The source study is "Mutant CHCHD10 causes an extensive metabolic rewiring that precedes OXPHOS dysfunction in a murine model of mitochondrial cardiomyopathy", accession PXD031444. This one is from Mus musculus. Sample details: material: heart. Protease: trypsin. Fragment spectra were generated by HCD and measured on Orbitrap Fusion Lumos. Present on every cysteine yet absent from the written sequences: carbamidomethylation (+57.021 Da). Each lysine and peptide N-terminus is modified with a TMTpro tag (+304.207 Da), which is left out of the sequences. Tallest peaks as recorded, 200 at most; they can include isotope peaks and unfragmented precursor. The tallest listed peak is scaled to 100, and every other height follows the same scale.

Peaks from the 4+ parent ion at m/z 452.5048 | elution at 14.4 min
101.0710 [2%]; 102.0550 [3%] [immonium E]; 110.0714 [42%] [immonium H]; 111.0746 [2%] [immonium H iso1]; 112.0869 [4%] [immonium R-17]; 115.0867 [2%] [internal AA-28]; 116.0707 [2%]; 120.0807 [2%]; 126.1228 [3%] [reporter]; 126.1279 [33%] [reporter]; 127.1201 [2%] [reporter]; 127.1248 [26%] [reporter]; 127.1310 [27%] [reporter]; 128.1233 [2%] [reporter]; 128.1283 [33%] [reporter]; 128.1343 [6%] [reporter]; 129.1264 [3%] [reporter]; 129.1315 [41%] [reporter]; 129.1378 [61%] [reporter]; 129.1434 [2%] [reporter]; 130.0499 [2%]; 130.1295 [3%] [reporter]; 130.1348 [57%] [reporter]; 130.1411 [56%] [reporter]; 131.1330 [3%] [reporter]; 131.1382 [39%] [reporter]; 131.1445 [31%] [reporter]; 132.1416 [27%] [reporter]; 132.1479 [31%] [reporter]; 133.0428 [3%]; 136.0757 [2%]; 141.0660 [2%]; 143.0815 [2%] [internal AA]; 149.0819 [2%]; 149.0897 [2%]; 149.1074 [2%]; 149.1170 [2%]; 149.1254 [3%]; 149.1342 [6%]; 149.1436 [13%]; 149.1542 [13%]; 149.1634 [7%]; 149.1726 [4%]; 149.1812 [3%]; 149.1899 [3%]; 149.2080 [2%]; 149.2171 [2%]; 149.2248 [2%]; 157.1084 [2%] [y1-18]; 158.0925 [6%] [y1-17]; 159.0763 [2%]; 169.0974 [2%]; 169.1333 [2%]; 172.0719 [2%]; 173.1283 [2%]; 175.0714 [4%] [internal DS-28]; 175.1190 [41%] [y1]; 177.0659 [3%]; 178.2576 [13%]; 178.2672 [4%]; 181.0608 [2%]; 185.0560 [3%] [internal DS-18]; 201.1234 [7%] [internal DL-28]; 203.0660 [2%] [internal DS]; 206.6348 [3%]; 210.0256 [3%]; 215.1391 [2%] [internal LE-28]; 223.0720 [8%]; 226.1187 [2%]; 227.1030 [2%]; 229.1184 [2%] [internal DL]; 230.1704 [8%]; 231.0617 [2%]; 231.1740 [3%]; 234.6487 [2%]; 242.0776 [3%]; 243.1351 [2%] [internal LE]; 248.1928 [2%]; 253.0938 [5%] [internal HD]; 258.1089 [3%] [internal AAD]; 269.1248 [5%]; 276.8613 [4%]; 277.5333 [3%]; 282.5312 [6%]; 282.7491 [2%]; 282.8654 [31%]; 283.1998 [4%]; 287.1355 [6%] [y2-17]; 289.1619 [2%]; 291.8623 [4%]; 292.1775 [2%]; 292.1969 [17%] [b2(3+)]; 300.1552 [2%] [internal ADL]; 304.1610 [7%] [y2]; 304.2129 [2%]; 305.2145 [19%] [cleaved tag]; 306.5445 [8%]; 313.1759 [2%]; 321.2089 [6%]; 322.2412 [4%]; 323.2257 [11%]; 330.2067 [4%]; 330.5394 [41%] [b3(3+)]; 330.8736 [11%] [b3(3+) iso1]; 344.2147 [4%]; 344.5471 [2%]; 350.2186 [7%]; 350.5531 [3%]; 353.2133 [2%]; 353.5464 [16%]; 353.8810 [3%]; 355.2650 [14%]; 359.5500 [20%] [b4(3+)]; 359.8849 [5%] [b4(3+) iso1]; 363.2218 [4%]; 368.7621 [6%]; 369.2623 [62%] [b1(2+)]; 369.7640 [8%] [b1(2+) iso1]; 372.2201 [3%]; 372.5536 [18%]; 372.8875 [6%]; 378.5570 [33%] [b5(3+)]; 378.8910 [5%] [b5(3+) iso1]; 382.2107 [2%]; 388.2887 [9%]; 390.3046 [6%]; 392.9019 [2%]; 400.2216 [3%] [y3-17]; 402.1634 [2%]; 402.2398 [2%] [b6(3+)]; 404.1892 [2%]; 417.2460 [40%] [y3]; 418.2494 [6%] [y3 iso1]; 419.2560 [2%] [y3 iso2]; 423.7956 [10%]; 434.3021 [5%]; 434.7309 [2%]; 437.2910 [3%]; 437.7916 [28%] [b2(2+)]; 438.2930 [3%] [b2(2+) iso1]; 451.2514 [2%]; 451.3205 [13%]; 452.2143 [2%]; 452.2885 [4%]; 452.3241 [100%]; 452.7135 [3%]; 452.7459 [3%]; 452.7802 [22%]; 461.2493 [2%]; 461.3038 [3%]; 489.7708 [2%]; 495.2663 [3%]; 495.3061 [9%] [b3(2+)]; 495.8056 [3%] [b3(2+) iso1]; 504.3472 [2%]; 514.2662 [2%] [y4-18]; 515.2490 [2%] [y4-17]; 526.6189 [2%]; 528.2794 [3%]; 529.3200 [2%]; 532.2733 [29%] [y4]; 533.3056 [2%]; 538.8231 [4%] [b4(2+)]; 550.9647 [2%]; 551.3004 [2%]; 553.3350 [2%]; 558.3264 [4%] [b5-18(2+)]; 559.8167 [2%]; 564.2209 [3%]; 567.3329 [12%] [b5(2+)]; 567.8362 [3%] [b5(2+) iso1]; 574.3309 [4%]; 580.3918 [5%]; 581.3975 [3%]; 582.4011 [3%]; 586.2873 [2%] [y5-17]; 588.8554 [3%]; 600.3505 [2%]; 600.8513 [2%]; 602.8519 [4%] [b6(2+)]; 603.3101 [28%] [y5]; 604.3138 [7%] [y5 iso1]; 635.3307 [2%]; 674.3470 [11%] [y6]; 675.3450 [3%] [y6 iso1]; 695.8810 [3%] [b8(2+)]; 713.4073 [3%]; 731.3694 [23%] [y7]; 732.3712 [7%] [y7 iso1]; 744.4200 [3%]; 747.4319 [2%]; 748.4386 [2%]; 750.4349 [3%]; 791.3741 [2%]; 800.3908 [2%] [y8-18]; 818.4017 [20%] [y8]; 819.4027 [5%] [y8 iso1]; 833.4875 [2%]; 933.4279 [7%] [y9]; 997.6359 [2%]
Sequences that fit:
1) KHDSGAADLER: very high
Mods: only the fixed ones | Calculated mass: 1805.9881 Da | Precursor error: +1.1 ppm | Bonds covered: 10 of 10 | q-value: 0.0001 | From protein: Huntingtin-interacting protein K (Hypk, Q9CR41) | Species: Mus musculus | Residues the ladder does not order: none